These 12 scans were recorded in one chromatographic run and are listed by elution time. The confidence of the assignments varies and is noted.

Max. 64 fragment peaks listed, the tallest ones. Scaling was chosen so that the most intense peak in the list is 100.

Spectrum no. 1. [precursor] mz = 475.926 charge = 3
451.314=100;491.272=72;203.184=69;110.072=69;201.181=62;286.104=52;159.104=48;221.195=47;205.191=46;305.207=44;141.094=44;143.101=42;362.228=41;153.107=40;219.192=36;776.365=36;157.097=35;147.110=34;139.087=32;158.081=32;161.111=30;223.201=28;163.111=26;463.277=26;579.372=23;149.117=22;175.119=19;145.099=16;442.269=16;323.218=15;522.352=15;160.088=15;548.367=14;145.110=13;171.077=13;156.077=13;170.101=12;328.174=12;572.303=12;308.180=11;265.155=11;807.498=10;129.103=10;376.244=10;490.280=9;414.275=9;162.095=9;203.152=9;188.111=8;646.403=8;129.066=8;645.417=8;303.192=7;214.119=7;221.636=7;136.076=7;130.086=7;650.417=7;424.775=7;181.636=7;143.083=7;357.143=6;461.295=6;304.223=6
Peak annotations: 305.21 whole tag | 362.23 b1 | 451.31 y1 | 463.28 a2 | 491.27 b2 | 522.35 y2 | 579.37 y3 | 776.37 b5
Interpretation: (itraq8)-GEP(ox)GDAGAK(itraq8)
Confidence: medium, 70%

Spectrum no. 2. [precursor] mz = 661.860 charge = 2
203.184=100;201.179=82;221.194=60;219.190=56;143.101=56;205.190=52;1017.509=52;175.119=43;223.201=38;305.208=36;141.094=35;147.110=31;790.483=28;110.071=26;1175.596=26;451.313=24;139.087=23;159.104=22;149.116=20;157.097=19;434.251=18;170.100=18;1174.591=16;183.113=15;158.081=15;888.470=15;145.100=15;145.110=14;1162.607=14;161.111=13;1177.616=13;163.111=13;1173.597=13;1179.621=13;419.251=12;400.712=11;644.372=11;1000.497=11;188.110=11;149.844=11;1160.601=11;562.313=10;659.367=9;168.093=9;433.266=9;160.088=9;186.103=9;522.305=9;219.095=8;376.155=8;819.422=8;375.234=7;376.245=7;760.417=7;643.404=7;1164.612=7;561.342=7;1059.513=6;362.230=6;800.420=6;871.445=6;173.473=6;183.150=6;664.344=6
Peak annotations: 110.07 imm(H) | 175.12 y1 | 375.23 y3 | 400.71 b4^2+ | 434.25 b1 | 522.31 y4 | 562.31 b2 | 659.37 y5 | 760.42 y6 | 800.42 b4 | 871.45 y7-NH3 | 888.47 y7
Interpretation: (itraq8)-EQTHFTVR selected as M+1
Confidence: fairly high, 85%
Share of listed intensity explained: 13%

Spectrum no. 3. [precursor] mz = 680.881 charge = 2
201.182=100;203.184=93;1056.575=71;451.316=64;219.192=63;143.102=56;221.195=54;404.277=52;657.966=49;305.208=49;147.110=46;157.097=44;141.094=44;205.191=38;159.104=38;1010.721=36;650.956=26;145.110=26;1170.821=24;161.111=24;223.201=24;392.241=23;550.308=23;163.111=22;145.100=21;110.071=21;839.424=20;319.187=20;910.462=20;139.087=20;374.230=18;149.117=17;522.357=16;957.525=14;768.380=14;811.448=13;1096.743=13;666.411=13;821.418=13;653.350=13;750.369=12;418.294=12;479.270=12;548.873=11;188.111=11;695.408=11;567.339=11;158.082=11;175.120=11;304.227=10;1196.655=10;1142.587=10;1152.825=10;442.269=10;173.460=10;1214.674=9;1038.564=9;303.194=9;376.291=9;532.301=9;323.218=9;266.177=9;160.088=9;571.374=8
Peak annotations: 305.21 whole tag | 392.24 b1 | 451.32 y1 | 479.27 b2 | 522.36 y2 | 532.30 b3-H2O | 550.31 b3 | 750.37 b5-H2O | 768.38 b5 | 811.45 y5 | 821.42 b6-H2O | 839.42 b6 | 910.46 b7
Interpretation: (itraq8)-SSAMSAAK(itraq8)
Confidence: fairly high, 85%
Share of listed intensity explained: 18%

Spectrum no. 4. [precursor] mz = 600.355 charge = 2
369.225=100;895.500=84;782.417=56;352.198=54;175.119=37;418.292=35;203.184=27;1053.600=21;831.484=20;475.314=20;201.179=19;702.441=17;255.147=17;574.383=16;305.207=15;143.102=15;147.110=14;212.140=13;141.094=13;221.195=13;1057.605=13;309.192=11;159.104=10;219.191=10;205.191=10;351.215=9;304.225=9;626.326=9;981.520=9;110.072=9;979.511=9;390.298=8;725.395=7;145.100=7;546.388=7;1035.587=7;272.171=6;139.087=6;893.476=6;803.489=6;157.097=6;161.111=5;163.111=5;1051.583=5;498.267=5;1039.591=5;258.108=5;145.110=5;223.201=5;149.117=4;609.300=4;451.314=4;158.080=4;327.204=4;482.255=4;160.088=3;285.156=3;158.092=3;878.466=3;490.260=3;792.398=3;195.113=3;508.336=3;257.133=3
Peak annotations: 157.10 int. GV | 158.09 y1-NH3 | 175.12 y1 | 195.11 int. PP | 255.15 y2-NH3 | 258.11 int. QE | 272.17 y2 | 285.16 int. GVQ | 351.22 y3-H2O | 352.20 y3-NH3 | 369.23 y3 | 390.30 a1 | 418.29 b1 | 475.31 b2 | 498.27 y4 | 546.39 a3 | 574.38 b3 | 609.30 y5-NH3 | 626.33 y5 | 702.44 b4 | 725.40 y6 | 782.42 y7 | 803.49 a5 | 831.48 b5
Interpretation: (itraq8)-LGVQEPPR
Confidence: high, 99%
Share of listed intensity explained: 52%

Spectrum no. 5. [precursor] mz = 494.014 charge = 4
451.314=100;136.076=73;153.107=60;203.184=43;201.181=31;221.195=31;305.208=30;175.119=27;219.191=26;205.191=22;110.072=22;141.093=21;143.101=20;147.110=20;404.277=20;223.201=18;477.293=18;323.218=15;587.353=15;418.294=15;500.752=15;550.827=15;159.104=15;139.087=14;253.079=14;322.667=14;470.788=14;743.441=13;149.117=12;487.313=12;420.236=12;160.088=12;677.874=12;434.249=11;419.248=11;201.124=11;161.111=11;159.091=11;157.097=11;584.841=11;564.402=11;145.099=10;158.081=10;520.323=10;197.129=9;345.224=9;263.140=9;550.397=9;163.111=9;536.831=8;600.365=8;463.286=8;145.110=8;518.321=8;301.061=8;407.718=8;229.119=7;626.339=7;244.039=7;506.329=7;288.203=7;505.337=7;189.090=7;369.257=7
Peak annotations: 110.07 imm(H) | 136.08 imm(Y) | 305.21 whole tag | 322.67 b3^2+ | 407.72 b5^2+ | 420.24 b1 | 451.31 y1 | 500.75 b7^2+
Interpretation: (itraq8)-DHSVAEGLNYMK(itraq8) selected as M+1
Confidence: low, 50%

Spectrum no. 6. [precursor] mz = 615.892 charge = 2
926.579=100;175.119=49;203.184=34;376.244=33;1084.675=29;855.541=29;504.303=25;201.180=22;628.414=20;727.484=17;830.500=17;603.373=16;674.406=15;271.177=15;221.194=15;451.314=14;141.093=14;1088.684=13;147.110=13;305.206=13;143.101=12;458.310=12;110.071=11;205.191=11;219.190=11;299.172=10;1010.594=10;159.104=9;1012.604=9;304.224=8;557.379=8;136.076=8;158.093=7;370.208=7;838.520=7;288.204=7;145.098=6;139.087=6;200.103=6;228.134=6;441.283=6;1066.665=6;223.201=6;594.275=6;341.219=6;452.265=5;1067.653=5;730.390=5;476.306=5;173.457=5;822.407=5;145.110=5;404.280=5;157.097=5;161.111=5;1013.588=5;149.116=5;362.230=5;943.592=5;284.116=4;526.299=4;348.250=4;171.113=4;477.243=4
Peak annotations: 157.10 int. VG | 158.09 y1-NH3 | 171.11 int. VA | 175.12 y1 | 228.13 int. QV | 271.18 y2-NH3 | 288.20 y2 | 299.17 int. QVA | 341.22 int. AVGI | 348.25 a1 | 376.24 b1 | 441.28 y4-NH3 | 458.31 y4 | 476.31 a2 | 504.30 b2 | 557.38 y5 | 603.37 b3 | 628.41 y6 | 674.41 b4 | 727.48 y7 | 830.50 b6 | 838.52 y8-NH3 | 855.54 y8 | 926.58 b7-NH3 | 943.59 b7
Interpretation: (itraq8)-AQVAVGILR
Confidence: high, 99%
Share of listed intensity explained: 54%

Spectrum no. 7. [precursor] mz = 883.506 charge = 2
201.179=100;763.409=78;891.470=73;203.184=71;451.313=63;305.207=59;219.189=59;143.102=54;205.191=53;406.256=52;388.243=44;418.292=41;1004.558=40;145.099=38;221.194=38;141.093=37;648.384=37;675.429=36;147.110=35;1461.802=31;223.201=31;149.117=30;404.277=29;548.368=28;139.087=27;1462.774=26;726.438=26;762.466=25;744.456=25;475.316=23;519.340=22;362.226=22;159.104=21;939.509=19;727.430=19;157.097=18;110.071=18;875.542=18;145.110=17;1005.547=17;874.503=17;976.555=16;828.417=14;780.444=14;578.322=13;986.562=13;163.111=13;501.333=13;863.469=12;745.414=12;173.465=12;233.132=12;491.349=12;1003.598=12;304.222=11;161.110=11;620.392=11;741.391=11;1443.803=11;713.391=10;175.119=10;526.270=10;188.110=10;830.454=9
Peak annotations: 406.26 b1 | 451.31 y1 | 491.35 a2 | 501.33 b2-H2O | 519.34 b2 | 620.39 a3 | 648.38 b3 | 675.43 y3 | 744.46 y4-H2O | 745.41 b4-H2O | 762.47 y4 | 763.41 b4 | 863.47 a5 | 874.50 precursor-H2O^2+ | 875.54 y5 | 891.47 b5 | 976.56 a6 | 986.56 b6-H2O | 1003.60 y6 | 1004.56 b6
Interpretation: (itraq8)-TLEDQLSE(-h2o)LK(itraq8)
Confidence: medium, 80%
Also possible: (itraq8)-TLEDQLS(-h2o)ELK(itraq8) (very low, 10%)

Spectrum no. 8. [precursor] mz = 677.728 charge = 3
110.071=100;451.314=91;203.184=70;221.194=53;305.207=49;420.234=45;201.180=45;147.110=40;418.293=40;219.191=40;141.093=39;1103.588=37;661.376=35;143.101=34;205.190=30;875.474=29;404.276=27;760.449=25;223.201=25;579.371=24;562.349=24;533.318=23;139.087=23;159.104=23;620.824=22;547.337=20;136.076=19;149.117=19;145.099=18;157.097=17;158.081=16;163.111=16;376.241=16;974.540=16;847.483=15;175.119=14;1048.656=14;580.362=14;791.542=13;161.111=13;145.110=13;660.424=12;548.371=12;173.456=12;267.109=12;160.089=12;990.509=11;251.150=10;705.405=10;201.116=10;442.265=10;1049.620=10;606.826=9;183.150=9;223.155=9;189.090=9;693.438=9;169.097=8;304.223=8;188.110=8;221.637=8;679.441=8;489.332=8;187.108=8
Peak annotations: 110.07 imm(H) | 420.23 b1 | 451.31 y1 | 533.32 b2 | 562.35 y2-NH3 | 579.37 y2 | 620.82 b8^2+ | 661.38 b3 | 760.45 b4 | 791.54 y4 | 847.48 a5 | 875.47 b5 | 974.54 b6 | 1103.59 b7
Interpretation: (itraq8)-DLQVN(deam)VEHLVQK(itraq8)
Confidence: high, 99%
Share of listed intensity explained: 34%

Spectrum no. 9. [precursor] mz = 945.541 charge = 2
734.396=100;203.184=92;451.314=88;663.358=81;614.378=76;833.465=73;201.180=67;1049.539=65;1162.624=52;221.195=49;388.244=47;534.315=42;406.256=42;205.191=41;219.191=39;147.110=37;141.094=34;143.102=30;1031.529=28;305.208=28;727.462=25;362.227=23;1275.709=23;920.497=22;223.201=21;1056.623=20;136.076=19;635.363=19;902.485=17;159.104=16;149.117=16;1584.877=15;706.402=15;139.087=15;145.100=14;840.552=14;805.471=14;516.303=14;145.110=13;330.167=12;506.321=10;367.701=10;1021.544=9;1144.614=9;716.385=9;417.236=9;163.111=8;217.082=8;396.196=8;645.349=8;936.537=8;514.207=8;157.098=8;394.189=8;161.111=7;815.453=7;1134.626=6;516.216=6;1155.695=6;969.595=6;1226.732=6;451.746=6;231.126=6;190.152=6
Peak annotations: 136.08 imm(Y) | 217.08 int. SE | 330.17 int. SEL | 406.26 b1 | 451.31 y1 | 506.32 a2 | 516.30 b2-H2O | 534.32 b2 | 614.38 y2 | 635.36 a3 | 645.35 b3-H2O | 663.36 b3 | 706.40 a4 | 716.39 b4-H2O | 727.46 y3 | 734.40 b4 | 805.47 a5 | 815.45 b5-H2O | 833.47 b5 | 840.55 y4 | 902.49 b6-H2O | 920.50 b6 | 936.54 precursor-NH3^2+ | 969.60 y5 | 1021.54 a7 | 1031.53 b7-H2O | 1049.54 b7 | 1056.62 y6 | 1134.63 a8 | 1144.61 b8-H2O | 1155.70 y7 | 1162.62 b8 | 1226.73 y8 | 1275.71 b9
Interpretation: (itraq8)-TQEAVSELIYK(itraq8) selected as M+1
Confidence: high, 99%
Share of listed intensity explained: 58%

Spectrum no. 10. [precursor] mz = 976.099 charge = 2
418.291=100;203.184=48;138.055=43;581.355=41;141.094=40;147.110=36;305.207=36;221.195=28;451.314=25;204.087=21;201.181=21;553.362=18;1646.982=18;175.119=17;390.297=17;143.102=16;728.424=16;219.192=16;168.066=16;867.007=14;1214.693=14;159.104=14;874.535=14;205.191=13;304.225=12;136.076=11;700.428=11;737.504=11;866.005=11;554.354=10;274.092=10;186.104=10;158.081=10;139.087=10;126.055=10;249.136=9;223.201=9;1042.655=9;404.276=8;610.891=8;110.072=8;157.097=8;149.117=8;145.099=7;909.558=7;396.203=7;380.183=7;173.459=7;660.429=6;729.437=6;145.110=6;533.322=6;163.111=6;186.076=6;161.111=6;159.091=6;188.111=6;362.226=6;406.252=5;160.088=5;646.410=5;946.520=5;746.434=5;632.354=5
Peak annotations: 159.09 imm(W) | 175.12 y1 | 610.89 b6^2+ | 632.35 y5 | 660.43 b7^2+ | 737.50 b1 | 909.56 b3 | 1042.66 y9 | 1214.69 y11
Interpretation: (itraq8)-K(itraq8)GDVVIVLTGWR
Confidence: low, 60%

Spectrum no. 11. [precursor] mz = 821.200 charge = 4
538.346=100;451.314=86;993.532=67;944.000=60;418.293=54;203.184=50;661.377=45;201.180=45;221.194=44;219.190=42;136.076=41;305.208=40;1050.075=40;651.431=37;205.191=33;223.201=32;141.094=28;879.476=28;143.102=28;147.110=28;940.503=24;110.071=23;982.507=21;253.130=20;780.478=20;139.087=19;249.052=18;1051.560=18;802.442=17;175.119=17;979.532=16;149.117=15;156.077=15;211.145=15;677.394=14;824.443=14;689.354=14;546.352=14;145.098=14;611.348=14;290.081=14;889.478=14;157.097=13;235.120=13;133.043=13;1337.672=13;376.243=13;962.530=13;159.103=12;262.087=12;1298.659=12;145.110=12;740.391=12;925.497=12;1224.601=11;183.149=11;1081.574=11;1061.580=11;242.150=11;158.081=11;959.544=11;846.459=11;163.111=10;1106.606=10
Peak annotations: 133.04 imm(C(cam)) | 136.08 imm(Y) | 157.10 int. GV | 242.15 int. LQ | 262.09 int. C(cam)E-CO | 290.08 int. C(cam)E | 418.29 b1 | 451.31 y1 | 538.35 y2 | 546.35 b2 | 651.43 y3 | 661.38 b3 | 780.48 y4 | 824.44 b4 | 879.48 b10^2+ | 925.50 b5 | 940.50 y5 | 944.00 b11^2+ | 982.51 b6 | 993.53 b12^2+ | 1050.08 b13^2+ | 1081.57 b7 | 1106.61 b14^2+
Interpretation: (itraq8)-LQDYTGVEK(itraq8)DEVILQC(cam)EISK(itraq8) selected as M+2
Confidence: fairly high, 95%
Also possible: (itraq8)-LQDYTGVEK(itraq8)DEVILQ(deam)C(cam)EISK(itraq8) selected as M+1 (very low, 5%)
Share of listed intensity explained: 48%

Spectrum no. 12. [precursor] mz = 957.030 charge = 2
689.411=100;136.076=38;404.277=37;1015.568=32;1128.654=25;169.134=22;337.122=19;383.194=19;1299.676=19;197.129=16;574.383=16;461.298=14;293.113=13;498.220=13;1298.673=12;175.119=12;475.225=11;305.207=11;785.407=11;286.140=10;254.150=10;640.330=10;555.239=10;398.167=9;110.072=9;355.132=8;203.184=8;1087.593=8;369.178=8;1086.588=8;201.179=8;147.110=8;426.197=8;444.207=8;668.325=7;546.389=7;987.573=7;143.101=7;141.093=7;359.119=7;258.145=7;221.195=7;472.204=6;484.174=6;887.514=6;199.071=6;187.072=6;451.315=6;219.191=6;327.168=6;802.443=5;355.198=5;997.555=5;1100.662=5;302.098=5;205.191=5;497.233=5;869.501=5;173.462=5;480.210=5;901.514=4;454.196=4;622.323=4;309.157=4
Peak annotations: 254.15 int. PVG | 286.14 int. GLD | 302.10 int. GEN(deam) | 359.12 int. GEN(deam)G | 383.19 int. GLDP | 404.28 b1 | 461.30 b2 | 498.22 int. PVGEN(deam) | 546.39 a3 | 555.24 int. PVGEN(deam)G | 574.38 b3 | 689.41 b4 | 785.41 y8 | 869.50 b6-H2O | 887.51 b6 | 987.57 a7 | 997.56 b7-H2O | 1015.57 b7 | 1100.66 a8 | 1128.65 b8
Interpretation: (itraq8)-VGLDPTQLPVGEN(deam)GIV
Confidence: medium, 75%

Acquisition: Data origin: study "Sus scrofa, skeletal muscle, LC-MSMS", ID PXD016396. This one is from Sus scrofa domesticus. Sample details: run type: fraction series; strain: Duroc x Landrace x Large White crossbred; material: longissimus dorsi skeletal muscle; multiplexed diets: control (1.31% lysine), lysine deficiency (0.83% lysine), lysine rescue, pooled reference; fraction: 12. Digestion enzyme: trypsin. Mass spectrometer Orbitrap Fusion, fragmentation HCD.